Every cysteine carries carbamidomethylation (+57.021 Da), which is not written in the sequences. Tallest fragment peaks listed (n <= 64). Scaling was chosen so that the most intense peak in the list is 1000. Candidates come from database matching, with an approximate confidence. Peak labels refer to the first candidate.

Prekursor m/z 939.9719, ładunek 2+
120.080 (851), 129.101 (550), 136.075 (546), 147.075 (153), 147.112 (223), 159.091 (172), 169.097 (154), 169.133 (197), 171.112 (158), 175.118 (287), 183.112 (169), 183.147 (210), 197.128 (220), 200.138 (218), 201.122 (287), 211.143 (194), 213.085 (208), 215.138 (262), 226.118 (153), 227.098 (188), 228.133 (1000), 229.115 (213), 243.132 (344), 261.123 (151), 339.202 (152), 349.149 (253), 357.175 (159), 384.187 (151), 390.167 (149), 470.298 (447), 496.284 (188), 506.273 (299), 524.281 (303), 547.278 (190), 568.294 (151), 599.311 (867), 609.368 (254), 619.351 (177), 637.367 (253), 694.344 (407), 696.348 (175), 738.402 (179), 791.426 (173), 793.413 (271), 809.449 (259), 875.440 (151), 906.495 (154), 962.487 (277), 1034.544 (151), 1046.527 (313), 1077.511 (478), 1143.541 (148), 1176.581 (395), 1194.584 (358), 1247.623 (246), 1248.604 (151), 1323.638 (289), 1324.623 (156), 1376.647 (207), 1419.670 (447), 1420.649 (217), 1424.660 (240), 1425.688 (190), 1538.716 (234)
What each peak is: 175.118 = y(1), 547.278 = y(5), 694.344 = y(6), 793.413 = y(7), 906.495 = y(8), 1034.544 = y(9), 1194.584 = y(10), 1323.638 = y(11), 1424.660 = y(12), 1538.716 = y(13), 228.133 = b(2), 1176.581 = y(10)-H2O, 200.138 = a(2), 120.080 = imm(F)
Peptide: ININTECQLVFAEATR (confident, 99%)
Mods: only the fixed ones | Monoisotopic mass: 1877.9305 Da | Bond coverage: 11 of 15 | Observed mass: 1877.929 Da | Residues the ladder does not order: I1-N2, A12-T15

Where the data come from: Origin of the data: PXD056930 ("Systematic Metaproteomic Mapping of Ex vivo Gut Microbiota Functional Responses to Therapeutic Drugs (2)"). Sample conditions: organism: human gut metagenome; material: feces (ex vivo cultured gut microbiota). The peptides come from proteins digested with trypsin. MS/MS on Orbitrap Exploris 480, fragmentation by HCD.